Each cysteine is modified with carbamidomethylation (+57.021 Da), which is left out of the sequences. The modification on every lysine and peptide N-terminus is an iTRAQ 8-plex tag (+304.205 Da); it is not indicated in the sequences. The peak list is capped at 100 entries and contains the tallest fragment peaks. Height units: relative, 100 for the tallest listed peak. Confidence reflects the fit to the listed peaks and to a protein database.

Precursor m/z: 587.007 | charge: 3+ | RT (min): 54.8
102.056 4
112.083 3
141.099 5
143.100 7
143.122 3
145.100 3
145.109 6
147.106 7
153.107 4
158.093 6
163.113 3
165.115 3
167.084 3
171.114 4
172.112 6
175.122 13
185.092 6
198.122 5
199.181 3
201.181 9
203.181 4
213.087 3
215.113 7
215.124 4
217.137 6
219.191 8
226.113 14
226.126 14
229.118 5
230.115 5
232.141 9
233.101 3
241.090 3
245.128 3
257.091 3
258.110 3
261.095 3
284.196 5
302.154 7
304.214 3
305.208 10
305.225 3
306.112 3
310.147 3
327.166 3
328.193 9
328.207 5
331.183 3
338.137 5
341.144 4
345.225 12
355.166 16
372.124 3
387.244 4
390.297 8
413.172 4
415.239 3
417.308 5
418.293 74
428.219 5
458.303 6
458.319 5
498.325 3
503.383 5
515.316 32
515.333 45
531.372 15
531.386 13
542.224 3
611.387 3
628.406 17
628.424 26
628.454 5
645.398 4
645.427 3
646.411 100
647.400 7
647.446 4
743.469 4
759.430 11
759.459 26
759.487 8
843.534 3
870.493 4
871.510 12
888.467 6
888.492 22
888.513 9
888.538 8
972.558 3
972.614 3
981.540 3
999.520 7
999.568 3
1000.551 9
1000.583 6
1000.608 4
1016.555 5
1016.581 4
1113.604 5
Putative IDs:
  LLDPQEMLGLLGR | 99%
Modified residues: only the fixed ones
Elemental formula: C71[13C]7H135N20[15N]O22S
Calculated monoisotopic mass: 1758.0016 Da
Bond coverage: 12 of 12
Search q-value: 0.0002
Protein match: NADPH:adrenodoxin oxidoreductase, mitochondrial (FDXR, A0ABI8AL56)
Observed mass: 1757.999 Da
Order taken from the database: none
Matched peaks: b3 646.411, b1 418.293, y5 515.333, y7 759.459, y8 888.492, y6 628.406, y1 175.122, b2 531.386, b5 871.510, y3 345.225, y2 232.141, b6 1000.551, y3-NH3 328.193, a1 390.297, internal MLG 302.154, y2-NH3 215.113, y9-NH3 999.520, y4 458.303, internal DP-CO 185.092, y1-NH3 158.093, internal LGL 284.196, a2 503.383, y10 1113.604, internal QE-CO 230.115, y9 1016.555, internal LD 229.118, y8-H2O 870.493, b4 743.469, imm(E) 102.056, internal LG 171.114, internal DPQ 341.144, internal MLGL 415.239, internal QE 258.110, y6-NH3 611.387, internal DP 213.087

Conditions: Material from Felis catus was analysed. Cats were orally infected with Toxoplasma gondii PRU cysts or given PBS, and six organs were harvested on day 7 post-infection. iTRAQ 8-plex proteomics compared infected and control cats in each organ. Conditions of this sample: time: 7 days post-infection. Digested with trypsin. MS/MS acquired on TripleTOF 5600.